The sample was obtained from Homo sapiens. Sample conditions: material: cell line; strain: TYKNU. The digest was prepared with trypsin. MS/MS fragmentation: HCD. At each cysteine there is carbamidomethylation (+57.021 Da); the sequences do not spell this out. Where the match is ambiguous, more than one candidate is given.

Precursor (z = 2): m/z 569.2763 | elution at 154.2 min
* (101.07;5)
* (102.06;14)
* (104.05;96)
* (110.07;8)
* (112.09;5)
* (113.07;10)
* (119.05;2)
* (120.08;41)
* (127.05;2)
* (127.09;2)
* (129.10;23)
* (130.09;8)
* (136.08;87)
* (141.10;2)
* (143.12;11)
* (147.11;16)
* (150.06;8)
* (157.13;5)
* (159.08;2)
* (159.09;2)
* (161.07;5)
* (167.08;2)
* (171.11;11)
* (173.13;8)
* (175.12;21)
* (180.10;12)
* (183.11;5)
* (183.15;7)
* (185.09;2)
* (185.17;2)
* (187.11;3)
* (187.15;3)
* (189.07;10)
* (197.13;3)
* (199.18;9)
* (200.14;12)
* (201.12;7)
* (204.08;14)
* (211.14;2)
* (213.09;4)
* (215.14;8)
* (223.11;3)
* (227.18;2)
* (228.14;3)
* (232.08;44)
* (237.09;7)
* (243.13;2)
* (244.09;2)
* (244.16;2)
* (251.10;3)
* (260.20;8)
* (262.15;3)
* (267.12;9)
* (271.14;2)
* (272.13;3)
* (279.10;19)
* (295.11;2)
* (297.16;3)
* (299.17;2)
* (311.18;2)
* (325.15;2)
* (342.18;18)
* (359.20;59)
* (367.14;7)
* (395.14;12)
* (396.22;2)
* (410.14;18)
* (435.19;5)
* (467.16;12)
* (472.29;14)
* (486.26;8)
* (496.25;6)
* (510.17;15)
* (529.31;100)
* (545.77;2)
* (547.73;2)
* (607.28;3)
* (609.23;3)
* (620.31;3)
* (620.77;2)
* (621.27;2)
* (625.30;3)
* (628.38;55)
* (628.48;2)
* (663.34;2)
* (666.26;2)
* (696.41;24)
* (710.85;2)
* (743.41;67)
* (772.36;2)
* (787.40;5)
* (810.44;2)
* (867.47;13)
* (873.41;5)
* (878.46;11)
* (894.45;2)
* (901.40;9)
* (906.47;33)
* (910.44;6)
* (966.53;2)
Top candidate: [+43.0058]-GMYDVGLPSR 0.99
PTMs: carbamylation on the N-terminus; Monoisotopic mass: 1136.5284 Da; Mass error: +8.4 ppm; Bond coverage: 8 of 9; Order not fixed by the main ion series: G1-M2
Annotated peaks:
104.05  M immonium
112.09  R-NH3 immonium
136.08  Y immonium
143.12  int. GL-CO
167.08  int. PS-H2O
171.11  int. GL
175.12  y1
183.15  int. LP-CO
185.09  int. PS
204.08  a2
211.14  int. LP
232.08  b2
251.10  int. YD-CO
262.15  y2
267.12  int. MY-CO
272.13  int. DVG
279.10  int. YD
295.11  int. MY
342.18  y3-NH3
359.20  y3
367.14  a3
395.14  b3
410.14  int. MYD
435.19  int. YDVG
472.29  y4
510.17  b4
529.31  y5
609.23  b5
628.38  y6
666.26  b6
743.41  y7
906.47  y8